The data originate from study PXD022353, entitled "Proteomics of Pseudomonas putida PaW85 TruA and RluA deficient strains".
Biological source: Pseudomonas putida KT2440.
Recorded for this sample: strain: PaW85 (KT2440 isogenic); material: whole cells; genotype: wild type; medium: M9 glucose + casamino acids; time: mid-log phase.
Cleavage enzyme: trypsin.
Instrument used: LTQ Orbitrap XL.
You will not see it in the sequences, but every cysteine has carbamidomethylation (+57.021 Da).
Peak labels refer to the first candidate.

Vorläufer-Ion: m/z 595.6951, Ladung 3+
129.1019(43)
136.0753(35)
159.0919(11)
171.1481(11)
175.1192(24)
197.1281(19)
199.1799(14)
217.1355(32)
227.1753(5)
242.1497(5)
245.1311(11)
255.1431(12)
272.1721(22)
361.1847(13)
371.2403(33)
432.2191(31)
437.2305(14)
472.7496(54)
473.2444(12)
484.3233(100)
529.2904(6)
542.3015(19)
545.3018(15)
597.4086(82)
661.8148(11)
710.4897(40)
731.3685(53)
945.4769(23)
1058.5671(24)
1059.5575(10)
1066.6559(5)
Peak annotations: y1 = 175.1192 | y2 = 272.1721 | y3 = 371.2403 | y4 = 484.3233 | y5 = 597.4086 | y6 = 710.4897 | y10 = 1066.6559 | b2 = 242.1497 | y2-NH3 = 255.1431 | b8-H2O^2 = 437.2305 | b9-NH3 = 945.4769 | b9-H2O^2 = 472.7496 | b9-NH3^2 = 473.2444 | b10-NH3 = 1058.5671 | b10-H2O^2 = 529.2904 | internal-VP = 197.1281 | internal-LL-CO = 199.1799 | internal-LL = 227.1753
Putative IDs:
1. QLLQVHGDALLILVPR	99%
Modifications: none
Calculated monoisotopic mass: 1784.0672 Da
Mass error: -2.1 ppm
Share of listed intensity explained: 63%
Backbone bonds with an ion: 8 of 15
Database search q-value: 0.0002
From protein: 3-deoxy-D-manno-octulosonic acid transferase (waaA, Q88D99)
Residues whose order the peaks leave open: Q1-L2, L3-H6, G7-L10